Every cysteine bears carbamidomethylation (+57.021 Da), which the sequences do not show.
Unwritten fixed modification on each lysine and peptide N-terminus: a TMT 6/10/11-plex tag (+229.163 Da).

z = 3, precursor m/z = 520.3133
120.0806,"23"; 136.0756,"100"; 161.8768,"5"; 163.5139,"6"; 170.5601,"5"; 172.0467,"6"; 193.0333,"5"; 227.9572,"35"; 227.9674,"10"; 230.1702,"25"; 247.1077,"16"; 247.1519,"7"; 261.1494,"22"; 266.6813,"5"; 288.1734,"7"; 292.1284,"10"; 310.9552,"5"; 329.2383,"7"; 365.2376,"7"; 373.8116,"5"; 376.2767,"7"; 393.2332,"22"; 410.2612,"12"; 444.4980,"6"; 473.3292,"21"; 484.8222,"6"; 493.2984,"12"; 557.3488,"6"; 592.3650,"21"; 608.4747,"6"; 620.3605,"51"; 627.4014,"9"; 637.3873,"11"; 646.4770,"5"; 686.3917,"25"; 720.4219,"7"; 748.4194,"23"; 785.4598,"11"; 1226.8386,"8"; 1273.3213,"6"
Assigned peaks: 230.1702 [intact tag], 686.3917 [b4], 120.0806 [imm(F)], 473.3292 [y2], 785.4598 [b5], 627.4014 [y4], 376.2767 [y1], 329.2383 [b1], 557.3488 [b3]
Candidate: VVEEVFGPPK
Match confidence: 0.99
Other contenders: none in contention
Modified residues: only the fixed ones; Chemical formula: C68[13C]8H121N13[15N]2O19; Calculated mass: 1557.9172 Da; Share of listed intensity explained: 23%; Residues the ladder does not order: V2-E3, G7-P8

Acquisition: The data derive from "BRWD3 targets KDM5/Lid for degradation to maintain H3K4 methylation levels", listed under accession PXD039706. The specimen is from Drosophila melanogaster. Recorded for this sample: material: embryos; time: 18-24 h after egg laying; extract: anti-HA immunoprecipitation; mixed conditions: BRWD3-HA IP and Oregon-R control IP, 3 replicates each. enzyme=trypsin. The instrument in this experiment was Orbitrap Fusion; ions were fragmented by HCD.